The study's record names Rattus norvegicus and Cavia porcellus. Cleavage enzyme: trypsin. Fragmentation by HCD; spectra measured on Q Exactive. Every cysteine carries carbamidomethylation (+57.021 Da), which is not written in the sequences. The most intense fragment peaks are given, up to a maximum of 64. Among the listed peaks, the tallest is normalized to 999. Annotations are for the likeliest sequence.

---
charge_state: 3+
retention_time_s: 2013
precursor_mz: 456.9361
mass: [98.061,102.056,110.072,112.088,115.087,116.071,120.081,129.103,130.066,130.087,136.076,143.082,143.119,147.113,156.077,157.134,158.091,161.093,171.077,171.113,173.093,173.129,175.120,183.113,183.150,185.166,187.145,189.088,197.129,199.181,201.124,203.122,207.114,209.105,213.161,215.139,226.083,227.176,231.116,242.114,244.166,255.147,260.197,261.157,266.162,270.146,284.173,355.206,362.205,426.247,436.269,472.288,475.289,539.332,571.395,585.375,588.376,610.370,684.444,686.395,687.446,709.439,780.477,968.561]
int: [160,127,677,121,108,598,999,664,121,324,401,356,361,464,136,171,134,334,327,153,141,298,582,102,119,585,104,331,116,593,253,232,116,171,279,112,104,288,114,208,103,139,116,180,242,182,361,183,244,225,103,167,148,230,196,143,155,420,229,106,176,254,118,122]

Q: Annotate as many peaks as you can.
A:
m/z 110.072: Imm-H
m/z 129.103: y1-H2O
m/z 147.113: y1
m/z 610.370: y6
m/z 284.173: y2
m/z 161.093: a2
m/z 189.088: b2
m/z 171.077: b2-H2O
m/z 130.087: y1-NH3
m/z 709.439: y7
m/z 266.162: y2-H2O
m/z 539.332: y5
m/z 426.247: y4
m/z 270.146: b3-H2O
m/z 968.561: y10
m/z 780.477: y8

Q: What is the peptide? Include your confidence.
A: STVLSTAVALAAHK
Reliability: confident, 99%
Alternatives: n/a

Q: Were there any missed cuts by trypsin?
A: Missed cleavages: none.